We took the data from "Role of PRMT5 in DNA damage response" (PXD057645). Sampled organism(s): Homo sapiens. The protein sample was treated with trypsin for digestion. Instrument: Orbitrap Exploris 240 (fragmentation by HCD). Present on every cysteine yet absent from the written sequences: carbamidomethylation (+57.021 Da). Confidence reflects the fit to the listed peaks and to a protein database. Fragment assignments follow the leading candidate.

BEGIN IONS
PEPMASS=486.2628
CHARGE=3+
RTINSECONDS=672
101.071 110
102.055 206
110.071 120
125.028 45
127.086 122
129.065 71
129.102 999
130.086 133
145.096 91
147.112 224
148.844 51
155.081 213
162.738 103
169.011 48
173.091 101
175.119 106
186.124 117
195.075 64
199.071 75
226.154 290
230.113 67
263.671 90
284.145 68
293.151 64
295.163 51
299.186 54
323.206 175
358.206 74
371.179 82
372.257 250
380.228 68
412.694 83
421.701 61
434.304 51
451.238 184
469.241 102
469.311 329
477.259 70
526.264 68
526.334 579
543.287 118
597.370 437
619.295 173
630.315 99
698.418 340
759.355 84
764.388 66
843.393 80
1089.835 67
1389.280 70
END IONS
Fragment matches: 147.11 (y1+) | 372.26 (y3+) | 469.31 (y4+) | 526.33 (y5+) | 263.67 (y5++) | 597.37 (y6+) | 299.19 (y6++) | 698.42 (y7+) | 129.07 (b2+) | 358.21 (b4+) | 543.29 (b6+) | 630.32 (b7+) | 759.36 (b8+) | 129.10 (y1-H2O+) | 130.09 (y1-NH3+) | 477.26 (y10-H2O++) | 469.24 (b5-NH3+) | 526.26 (b6-NH3+) | 371.18 (b8-H2O++) | 843.39 (b9-NH3+) | 421.70 (b9-H2O++) | 101.07 (a2+) | 127.09 (int GP-CO) | 145.10 (int TA-CO) | 155.08 (int GP) | 173.09 (int TA) | 186.12 (int GK) | 226.15 (int PK) | 230.11 (int TQ) | 323.21 (int PPK) | 380.23 (int GPPK) | 102.06 (imm(E))
Rank 1: AGKTQGSETAGPPKK (confidence 99%)
Mods: none | Theoretical neutral mass: 1455.7682 Da | Precursor mass error: -1.1 ppm | Source protein: Surfeit locus protein 6 (SURF6, O75683) | Position in protein: 32-46 | Organism: Homo sapiens | Order not shown by the fragments: A1-G2, K3-T4, Q5-G6, P13-K14